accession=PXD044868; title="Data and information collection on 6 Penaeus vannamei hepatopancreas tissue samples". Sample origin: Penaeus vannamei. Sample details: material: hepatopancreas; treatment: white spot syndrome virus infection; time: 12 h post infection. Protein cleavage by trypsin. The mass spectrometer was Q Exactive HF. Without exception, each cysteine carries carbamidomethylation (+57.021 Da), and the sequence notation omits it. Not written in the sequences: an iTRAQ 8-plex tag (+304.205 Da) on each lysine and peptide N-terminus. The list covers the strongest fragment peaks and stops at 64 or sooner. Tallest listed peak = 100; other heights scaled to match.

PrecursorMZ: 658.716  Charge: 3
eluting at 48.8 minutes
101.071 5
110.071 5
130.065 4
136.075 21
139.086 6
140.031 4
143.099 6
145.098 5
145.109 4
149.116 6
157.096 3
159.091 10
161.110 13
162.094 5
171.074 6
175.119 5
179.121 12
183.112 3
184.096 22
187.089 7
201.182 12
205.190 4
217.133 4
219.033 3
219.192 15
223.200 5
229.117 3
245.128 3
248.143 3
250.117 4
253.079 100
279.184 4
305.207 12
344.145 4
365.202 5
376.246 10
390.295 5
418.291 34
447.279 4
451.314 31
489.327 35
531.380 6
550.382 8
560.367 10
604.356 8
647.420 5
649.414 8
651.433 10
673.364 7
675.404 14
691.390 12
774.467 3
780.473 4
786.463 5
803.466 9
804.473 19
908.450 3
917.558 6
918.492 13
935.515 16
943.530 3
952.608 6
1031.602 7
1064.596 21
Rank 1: AIDSLINYETVK (very strong)
Chemical formula: C75[13C]14H148N20[15N]2O27; Calculated mass: 1973.1295 Da; Species: Penaeus vannamei; Residues the ladder does not order: none
Explained peaks:
489.33  b2
451.31  y1
136.08  immonium Y
804.47  b5
691.39  b4
376.25  b1
651.43  y3
604.36  b3
550.38  y2
1031.60  b7
917.56  b6
786.46  b5-H2O
780.47  y4
943.53  y5